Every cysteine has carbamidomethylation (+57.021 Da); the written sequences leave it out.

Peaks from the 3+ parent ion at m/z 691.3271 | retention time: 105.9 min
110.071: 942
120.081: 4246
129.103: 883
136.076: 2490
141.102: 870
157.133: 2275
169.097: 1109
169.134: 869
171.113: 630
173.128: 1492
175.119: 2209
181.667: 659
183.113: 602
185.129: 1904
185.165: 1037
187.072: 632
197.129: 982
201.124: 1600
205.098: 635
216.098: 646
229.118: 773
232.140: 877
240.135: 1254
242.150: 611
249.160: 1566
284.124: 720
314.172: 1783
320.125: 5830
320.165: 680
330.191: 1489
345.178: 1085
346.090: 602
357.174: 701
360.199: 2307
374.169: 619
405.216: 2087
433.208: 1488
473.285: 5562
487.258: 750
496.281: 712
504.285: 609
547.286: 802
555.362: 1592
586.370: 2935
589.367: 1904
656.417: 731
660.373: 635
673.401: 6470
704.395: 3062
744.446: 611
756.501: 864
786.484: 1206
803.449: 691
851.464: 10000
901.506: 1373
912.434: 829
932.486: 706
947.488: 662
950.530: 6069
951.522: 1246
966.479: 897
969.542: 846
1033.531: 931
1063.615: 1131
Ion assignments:
673.401  y6+
473.285  y4+
120.081  Imm-F
586.370  y5+
136.076  Imm-Y
360.199  y3+
157.133  a2+
175.119  y1+
185.129  b2+
314.172  b3+
901.506  y8+
786.484  y7+
232.140  y2+
346.090  int(DDD)
Proposed sequence: ALEMFYDDDADLSIIQGR (99%)
Mods: none
Formula: C90H138N22O32S
Theoretical neutral mass: 2070.9568 Da
Mass error: +1.3 ppm
Matched intensity: 35%
Bond coverage: 10 of 17
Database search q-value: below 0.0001
Measured neutral mass: 2070.959 Da
Order not fixed by the main ion series: A1-L2, M4-A10
Probably co-isolated: FGDLVFDTVITR [z=2] - b2+ 205.098, b3+ 320.125, b4+ 433.208, y5+ 589.367, y6+ 704.395, y7+ 851.464, y8+ 950.530, y9+ 1063.615

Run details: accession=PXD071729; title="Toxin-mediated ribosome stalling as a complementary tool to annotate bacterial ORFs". Biological source: Mycobacterium tuberculosis H37Rv. Digested with trypsin. Run on Orbitrap Eclipse.